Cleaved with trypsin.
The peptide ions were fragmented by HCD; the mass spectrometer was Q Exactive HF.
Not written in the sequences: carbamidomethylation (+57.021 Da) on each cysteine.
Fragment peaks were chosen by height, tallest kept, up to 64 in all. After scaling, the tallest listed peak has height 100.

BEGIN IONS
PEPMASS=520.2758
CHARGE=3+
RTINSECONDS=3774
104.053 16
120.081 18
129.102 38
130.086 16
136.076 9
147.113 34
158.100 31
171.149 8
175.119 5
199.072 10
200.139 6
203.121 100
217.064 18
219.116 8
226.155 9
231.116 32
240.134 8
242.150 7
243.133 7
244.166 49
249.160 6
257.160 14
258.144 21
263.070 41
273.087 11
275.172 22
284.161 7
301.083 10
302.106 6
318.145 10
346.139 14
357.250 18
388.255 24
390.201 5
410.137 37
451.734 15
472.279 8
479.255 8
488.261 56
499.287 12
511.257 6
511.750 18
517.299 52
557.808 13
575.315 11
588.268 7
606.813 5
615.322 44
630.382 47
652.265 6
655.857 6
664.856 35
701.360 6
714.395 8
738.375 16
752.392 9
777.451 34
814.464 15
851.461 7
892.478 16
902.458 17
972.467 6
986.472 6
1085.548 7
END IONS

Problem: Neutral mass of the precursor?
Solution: Evaluating 3 × (m/z − 1.00728) gives 1557.806 Da.

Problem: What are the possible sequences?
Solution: MVVN[Deamidated]GDKTQIDLPK (confidence 99%)

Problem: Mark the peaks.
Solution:
147.113 y1
244.166 y2
357.250 y3
472.279 y4
814.464 y7
557.808 y10^2
615.322 y11^2
664.856 y12^2
714.395 y13^2
231.116 b2
129.102 y1-18
130.086 y1-17
226.155 y2-18
606.813 y11-17^2
655.857 y12-18^2
203.121 a2
104.053 Imm-M